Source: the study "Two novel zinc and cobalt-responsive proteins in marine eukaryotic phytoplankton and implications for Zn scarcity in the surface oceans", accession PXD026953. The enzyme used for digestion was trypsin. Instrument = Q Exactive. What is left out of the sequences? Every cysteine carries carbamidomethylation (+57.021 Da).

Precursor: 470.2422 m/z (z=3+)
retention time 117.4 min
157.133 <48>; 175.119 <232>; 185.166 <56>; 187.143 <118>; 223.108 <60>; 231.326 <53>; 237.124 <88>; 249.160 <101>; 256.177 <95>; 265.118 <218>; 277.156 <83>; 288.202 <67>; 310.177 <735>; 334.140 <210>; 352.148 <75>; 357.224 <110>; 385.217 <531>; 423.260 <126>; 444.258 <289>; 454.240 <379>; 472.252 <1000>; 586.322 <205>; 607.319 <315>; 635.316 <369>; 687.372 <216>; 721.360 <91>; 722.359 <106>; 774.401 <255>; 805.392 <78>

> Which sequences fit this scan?
  RVESYSTYIYK | 99%

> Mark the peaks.
310.177 = y(2), 423.260 = y(3), 586.322 = y(4), 687.372 = y(5), 774.401 = y(6), 256.177 = b(2), 385.217 = b(3), 472.252 = b(4), 635.316 = b(5), 454.240 = b(4)-H2O, 805.392 = b(7)-H2O, 357.224 = a(3), 444.258 = a(4), 607.319 = a(5), 237.124 = internal-TY-CO, 249.160 = internal-YI-CO, 265.118 = internal-TY, 277.156 = internal-YI, 334.140 = internal-YST-H2O, 352.148 = internal-YST

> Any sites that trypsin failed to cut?
1, located after R1.

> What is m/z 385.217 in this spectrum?
m/z: 385.217 | Ion: b(3) | Description: the first 3 residues (RVE), charge 1+

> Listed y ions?
y2, y3, y4, y5 and y6.

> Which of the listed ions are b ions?
b2, b3, b4 and b5.